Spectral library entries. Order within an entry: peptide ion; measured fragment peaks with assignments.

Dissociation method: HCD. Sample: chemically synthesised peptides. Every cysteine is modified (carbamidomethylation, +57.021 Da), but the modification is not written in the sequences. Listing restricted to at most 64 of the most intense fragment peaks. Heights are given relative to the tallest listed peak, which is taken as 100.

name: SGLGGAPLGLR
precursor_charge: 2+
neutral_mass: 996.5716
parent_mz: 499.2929
peakList:
  - [143.118, 1, "GL-CO internal"]
  - [145.061, 3, "b2"]
  - [171.113, 3, "GL internal"]
  - [175.119, 3, "y1"]
  - [213.123, 6]
  - [228.134, 1, "GLG internal"]
  - [230.150, 2, "a3"]
  - [258.145, 33, "b3"]
  - [270.144, 2]
  - [271.177, 2, "y2-NH3"]
  - [278.184, 3, "y5^2+"]
  - [287.171, 4, "a4"]
  - [297.156, 2, "b4-H2O"]
  - [299.171, 5, "LGGA internal"]
  - [315.166, 17, "b4"]
  - [330.141, 2]
  - [341.182, 1]
  - [344.193, 3, "a5"]
  - [345.226, 4, "y3"]
  - [346.088, 2]
  - [354.177, 6, "b5-H2O"]
  - [356.192, 1]
  - [370.725, 2, "y8^2+"]
  - [372.188, 5, "b5"]
  - [397.219, 1]
  - [398.203, 2]
  - [415.230, 13, "a6"]
  - [425.214, 17, "b6-H2O"]
  - [427.266, 36, "y9^2+"]
  - [443.225, 29, "b6"]
  - [455.777, 5, "y10^2+"]
  - [458.309, 1, "y4"]
  - [490.288, 27, "prec-H2O^2+"]
  - [539.330, 4]
  - [555.361, 87, "y5"]
  - [626.398, 13, "y6"]
  - [653.361, 2, "b8"]
  - [683.420, 34, "y7"]
  - [740.441, 100, "y8"]
  - [823.471, 1, "b10"]
  - [853.525, 2, "y9"]
Reliability: 0.99